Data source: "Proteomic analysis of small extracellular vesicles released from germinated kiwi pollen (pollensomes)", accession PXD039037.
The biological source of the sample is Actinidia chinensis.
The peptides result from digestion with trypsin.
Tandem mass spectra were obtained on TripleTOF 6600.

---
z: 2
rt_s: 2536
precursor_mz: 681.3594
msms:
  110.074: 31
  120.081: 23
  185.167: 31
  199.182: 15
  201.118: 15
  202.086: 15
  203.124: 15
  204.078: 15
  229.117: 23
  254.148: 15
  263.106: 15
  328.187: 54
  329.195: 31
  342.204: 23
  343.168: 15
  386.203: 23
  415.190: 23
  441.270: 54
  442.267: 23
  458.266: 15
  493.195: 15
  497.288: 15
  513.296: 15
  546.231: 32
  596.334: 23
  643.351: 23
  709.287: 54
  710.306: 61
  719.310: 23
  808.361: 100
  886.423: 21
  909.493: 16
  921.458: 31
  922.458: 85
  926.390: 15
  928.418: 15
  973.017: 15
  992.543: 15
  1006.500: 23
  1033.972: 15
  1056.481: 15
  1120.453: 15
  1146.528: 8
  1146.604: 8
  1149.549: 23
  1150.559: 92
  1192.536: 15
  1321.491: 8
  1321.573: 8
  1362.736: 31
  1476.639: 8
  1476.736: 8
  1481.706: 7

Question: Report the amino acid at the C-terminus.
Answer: H = histidine.

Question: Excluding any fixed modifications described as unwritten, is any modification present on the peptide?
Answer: No, none to report.

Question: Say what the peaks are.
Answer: y7 = 808.361, b3 = 328.187, b4 = 441.270, y6 = 709.287, y5 = 546.231, imm. H = 110.074, a2 = 185.167, y8 = 921.458, y4 = 415.190, y10 = 1149.549

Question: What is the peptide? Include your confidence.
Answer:
- VIDLIVYMASTH 99%

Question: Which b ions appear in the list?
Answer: b3 and b4.